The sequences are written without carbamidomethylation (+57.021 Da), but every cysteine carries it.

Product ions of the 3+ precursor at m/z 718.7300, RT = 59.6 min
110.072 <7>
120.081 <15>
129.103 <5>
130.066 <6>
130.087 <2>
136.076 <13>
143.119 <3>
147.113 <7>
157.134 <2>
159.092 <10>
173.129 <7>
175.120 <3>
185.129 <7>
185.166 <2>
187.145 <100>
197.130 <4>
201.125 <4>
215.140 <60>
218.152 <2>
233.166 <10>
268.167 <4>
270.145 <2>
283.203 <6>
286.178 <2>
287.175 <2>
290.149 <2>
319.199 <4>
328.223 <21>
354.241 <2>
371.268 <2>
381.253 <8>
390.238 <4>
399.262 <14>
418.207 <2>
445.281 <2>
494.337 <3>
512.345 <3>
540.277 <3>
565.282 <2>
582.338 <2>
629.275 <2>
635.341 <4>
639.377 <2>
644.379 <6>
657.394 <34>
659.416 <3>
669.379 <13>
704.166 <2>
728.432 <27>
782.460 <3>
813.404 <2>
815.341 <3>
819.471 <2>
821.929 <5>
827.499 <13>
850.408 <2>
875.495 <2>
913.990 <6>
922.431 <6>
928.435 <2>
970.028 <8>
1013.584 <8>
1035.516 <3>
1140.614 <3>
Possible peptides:
#1 TLLALFTDHQWVAPAVATAK isolated at M+1 | good, 90%
Mods: none
Theoretical neutral mass: 2152.1681 Da
Organism: Homo sapiens
Neutral mass: 2153.168 Da (M+1 peak)
Residues the ladder does not order: T1-L2, T7-D8, H9-Q10, P14-V16
Peaks accounted for:
110.072 <7> "immonium H"
120.081 <15> "immonium F"
129.103 <5> "y1-H2O"
130.066 <6> "?"
130.087 <2> "y1-NH3"
136.076 <13> "?"
143.119 <3> "?"
147.113 <7> "y1"
157.134 <2> "internal-LA-CO"
159.092 <10> "immonium W"
173.129 <7> "?"
175.120 <3> "?"
185.129 <7> "internal-LA"
185.166 <2> "?"
187.145 <100> "a2"
197.130 <4> "b2-H2O"
201.125 <4> "y2-NH3"
215.140 <60> "b2"
218.152 <2> "y2"
233.166 <10> "?"
268.167 <4> "internal-VAP"
270.145 <2> "?"
283.203 <6> "?"
286.178 <2> "?"
287.175 <2> "?"
290.149 <2> "?"
319.199 <4> "y3"
328.223 <21> "b3"
354.241 <2> "?"
371.268 <2> "a4"
381.253 <8> "b4-H2O"
390.238 <4> "y4"
399.262 <14> "b4"
418.207 <2> "?"
445.281 <2> "internal-LALF"
494.337 <3> "b5-H2O"
512.345 <3> "b5"
540.277 <3> "?"
565.282 <2> "?"
582.338 <2> "?"
629.275 <2> "?"
635.341 <4> "?"
639.377 <2> "y7-H2O"
644.379 <6> "?"
657.394 <34> "y7"
659.416 <3> "b6"
669.379 <13> "?"
704.166 <2> "?"
728.432 <27> "y8"
782.460 <3> "?"
813.404 <2> "?"
815.341 <3> "?"
819.471 <2> "?"
821.929 <5> "?"
827.499 <13> "y9"
850.408 <2> "?"
875.495 <2> "b8"
913.990 <6> "?"
922.431 <6> "?"
928.435 <2> "?"
970.028 <8> "y18++"
1013.584 <8> "y10"
1035.516 <3> "?"
1140.614 <3> "b10"

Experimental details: Organism(s): Homo sapiens. Protein cleavage by trypsin. The technique used to fragment the peptides was HCD.